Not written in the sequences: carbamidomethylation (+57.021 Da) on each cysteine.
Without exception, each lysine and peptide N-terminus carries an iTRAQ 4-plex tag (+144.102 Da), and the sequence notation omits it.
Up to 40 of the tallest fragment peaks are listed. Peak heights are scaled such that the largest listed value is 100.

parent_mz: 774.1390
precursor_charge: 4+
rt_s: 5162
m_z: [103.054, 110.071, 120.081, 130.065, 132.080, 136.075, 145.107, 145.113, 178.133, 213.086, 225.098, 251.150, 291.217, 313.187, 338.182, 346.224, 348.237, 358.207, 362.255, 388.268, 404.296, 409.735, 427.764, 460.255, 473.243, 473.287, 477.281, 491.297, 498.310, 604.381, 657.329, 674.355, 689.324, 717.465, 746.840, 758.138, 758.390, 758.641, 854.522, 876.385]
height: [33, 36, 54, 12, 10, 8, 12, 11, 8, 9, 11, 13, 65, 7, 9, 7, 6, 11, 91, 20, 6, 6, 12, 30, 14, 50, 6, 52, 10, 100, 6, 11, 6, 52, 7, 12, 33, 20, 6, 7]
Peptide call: LSDVDRDGM(ox)LDDEEFALASHLIEAK [90%]
Molecular formula: C127[13C]6H213N33[15N]2O47S
Calculated monoisotopic mass: 3092.5216 Da
Precursor mass error: +1.7 ppm
Cleavages seen: 11 of 24
Source protein: EH domain-containing protein 2 (EHD2, Q9NZN4)
Taxon: Homo sapiens
Observed mass: 3092.527 Da
Fragment assignments:
mz,ion
291.217,y1+
362.255,y2+
491.297,y3+
604.381,y4+
717.465,y5+
854.522,y6+
427.764,y6++
460.255,b3+
674.355,b5+
473.243,b7++
689.324,b11++
746.840,b12++
473.287,y3-H2O+
758.138,prec-CH4SO++++
225.098,internal SH
251.150,internal HL
338.182,internal SHL
110.071,immonium H
120.081,immonium F
758.390,prec-CH4SO++++ iso1
758.641,prec-CH4SO++++ iso2

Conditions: The sample was obtained from Homo sapiens. Enzyme used for proteolysis: trypsin. The instrument was LTQ Orbitrap, and the fragmentation method was HCD.